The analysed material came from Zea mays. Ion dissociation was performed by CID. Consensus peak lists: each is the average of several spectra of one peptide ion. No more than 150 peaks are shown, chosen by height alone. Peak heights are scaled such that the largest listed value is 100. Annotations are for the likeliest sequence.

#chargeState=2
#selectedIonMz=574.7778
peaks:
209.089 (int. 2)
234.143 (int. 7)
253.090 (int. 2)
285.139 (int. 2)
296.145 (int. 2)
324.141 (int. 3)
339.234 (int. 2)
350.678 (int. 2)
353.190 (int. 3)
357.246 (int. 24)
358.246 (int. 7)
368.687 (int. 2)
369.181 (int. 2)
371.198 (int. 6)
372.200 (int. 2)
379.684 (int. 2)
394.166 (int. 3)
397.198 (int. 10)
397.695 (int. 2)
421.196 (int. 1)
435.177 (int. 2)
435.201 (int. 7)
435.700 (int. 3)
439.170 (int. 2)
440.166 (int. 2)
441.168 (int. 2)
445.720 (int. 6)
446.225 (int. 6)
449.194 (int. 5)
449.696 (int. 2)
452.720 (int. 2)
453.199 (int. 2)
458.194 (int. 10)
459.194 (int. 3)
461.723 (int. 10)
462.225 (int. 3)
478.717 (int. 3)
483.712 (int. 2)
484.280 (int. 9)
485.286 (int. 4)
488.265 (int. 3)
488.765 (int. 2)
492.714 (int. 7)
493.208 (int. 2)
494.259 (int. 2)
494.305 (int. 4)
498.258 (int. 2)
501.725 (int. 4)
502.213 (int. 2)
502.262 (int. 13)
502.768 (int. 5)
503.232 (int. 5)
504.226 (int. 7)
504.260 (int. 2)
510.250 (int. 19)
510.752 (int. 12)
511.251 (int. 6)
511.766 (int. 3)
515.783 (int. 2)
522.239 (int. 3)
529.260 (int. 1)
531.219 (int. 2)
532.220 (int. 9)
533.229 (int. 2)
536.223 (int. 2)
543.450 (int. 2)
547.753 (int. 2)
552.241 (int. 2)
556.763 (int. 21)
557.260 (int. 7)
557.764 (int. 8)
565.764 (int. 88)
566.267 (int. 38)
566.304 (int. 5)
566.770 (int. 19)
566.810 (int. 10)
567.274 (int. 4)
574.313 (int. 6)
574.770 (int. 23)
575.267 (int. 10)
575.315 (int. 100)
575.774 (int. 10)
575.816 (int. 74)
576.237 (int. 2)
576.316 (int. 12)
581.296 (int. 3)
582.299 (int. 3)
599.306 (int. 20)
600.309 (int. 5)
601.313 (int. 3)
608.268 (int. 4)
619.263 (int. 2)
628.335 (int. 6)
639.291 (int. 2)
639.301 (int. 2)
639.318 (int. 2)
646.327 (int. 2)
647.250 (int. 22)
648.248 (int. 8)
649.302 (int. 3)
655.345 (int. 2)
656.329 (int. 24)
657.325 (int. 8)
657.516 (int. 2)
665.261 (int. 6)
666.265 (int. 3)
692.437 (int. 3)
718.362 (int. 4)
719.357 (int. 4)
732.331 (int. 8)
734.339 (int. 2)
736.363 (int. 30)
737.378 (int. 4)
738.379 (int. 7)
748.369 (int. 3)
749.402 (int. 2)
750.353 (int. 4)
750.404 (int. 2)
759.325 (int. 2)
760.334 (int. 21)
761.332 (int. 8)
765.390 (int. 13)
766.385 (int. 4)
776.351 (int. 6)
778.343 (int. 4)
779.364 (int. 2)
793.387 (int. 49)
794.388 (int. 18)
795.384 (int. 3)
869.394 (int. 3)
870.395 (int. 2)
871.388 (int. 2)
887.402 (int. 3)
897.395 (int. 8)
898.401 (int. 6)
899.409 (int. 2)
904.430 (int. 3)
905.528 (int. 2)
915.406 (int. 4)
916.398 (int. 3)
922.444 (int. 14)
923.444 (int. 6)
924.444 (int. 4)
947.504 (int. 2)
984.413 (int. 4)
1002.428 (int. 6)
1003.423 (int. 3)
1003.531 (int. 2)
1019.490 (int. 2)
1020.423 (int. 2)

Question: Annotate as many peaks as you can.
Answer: 234.143 (y2 +SK), 371.198 (y3 +H), 484.280 (y4 +I), 599.306 (y5 +D), 736.363 (y6 +H), 368.687 (y6^2), 922.444 (y7 +W), 461.723 (y7^2), 1019.490 (y8 +P), 510.250 (y8^2), 665.261 (b5), 778.343 (b6 +I), 915.406 (b7 +H), 1002.428 (b8 +S), 501.725 (b8^2), 353.190 (y3-18), 581.296 (y5-18), 718.362 (y6-18), 904.430 (y7-18), 452.720 (y7-18^2), 209.089 (b2-18), 532.220 (b4-18), 647.250 (b5-18), 760.334 (b6-18), 897.395 (b7-18), 449.194 (b7-18^2), 984.413 (b8-18), 492.714 (b8-18^2), 750.353 (a6), 887.402 (a7), 565.764 (parent-18^2), 574.770 (parent^2), 253.090 (internal HD), 296.145 (internal WH-28), 324.141 (internal WH), 421.196 (internal PWH), 439.170 (internal WHD), 453.199 (internal DIHS), 503.232 (internal HDIH), 536.223 (internal PWHD), 552.241 (internal WHDI), 649.302 (internal PWHDI), 372.200 (y3 isotope), 449.696 (b7-18^2 isotope), 462.225 (y7^2 isotope), 485.286 (y4 isotope), 493.208 (b8-18^2 isotope), 510.752 (y8^2 isotope), 511.251 (y8^2 2nd isotope), 533.229 (b4-18 isotope), 566.267 (parent-18^2 isotope), 566.770 (parent-18^2 2nd isotope), 567.274 (parent-18^2 3rd isotope), 575.267 (parent^2 isotope), 575.774 (parent^2 2nd isotope), 600.309 (y5 isotope), 601.313 (y5 2nd isotope), 648.248 (b5-18 isotope), 666.265 (b5 isotope), 737.378 (y6 isotope), 761.332 (b6-18 isotope), 898.401 (b7-18 isotope), 899.409 (b7-18 2nd isotope), 916.398 (b7 isotope), 923.444 (y7 isotope), 924.444 (y7 2nd isotope), 1003.423 (b8 isotope)

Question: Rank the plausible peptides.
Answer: EPWHDIHSK
Estimated probability: 0.99

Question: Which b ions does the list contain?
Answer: b5, b6, b7 and b8.

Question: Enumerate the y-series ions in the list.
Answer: y2, y3, y4, y5, y6, y7 and y8.

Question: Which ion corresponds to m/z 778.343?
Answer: The signal at m/z 778.343 corresponds to b6, namely the first 6 residues (EPWHDI), charge 1+.